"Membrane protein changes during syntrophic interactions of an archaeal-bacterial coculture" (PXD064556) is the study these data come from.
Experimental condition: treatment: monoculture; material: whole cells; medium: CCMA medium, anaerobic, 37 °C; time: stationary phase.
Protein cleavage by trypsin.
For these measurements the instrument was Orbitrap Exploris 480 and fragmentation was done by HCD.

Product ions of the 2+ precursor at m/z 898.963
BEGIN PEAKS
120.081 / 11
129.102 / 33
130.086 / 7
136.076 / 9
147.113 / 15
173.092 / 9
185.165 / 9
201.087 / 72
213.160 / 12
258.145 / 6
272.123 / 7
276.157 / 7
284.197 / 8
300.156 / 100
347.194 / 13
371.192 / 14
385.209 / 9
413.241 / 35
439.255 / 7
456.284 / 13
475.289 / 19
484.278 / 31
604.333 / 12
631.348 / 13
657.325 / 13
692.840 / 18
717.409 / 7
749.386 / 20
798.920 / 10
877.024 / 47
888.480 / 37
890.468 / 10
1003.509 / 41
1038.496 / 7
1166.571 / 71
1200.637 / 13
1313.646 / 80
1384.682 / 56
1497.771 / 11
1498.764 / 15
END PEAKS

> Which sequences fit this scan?
AEVLAFYDGNLEKAEK [0.99]

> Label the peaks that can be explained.
147.113 is y1, 276.157 is y2, 347.194 is y3, 475.289 is y4, 604.333 is y5, 717.409 is y6, 888.480 is y8, 1003.509 is y9, 1166.571 is y10, 1313.646 is y11, 657.325 is y11++, 1384.682 is y12, 692.840 is y12++, 1497.771 is y13, 749.386 is y13++, 798.920 is y14++, 201.087 is b2, 300.156 is b3, 413.241 is b4, 484.278 is b5, 631.348 is b6, 129.102 is y1-H2O, 130.086 is y1-NH3, 258.145 is y2-H2O, 173.092 is a2, 456.284 is a5, 185.165 is int. VL-CO, 213.160 is int. VL, 284.197 is int. VLA, 120.081 is imm F, 136.076 is imm Y, 1498.764 is y13 iso1

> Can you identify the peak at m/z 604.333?
Assignment for m/z 604.333: y5, i.e. the last 5 residues (EKAEK), charge 1+.

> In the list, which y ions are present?
y1, y2, y3, y4, y5, y6, y8, y9, y10, y11, y12, y13 and y14.

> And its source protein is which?
L-aspartate dehydrogenase (nadX, Q6LZ92, Methanococcus maripaludis), residues 28 to 43.

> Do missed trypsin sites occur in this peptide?
No cut occurred after K13, so the count is 1.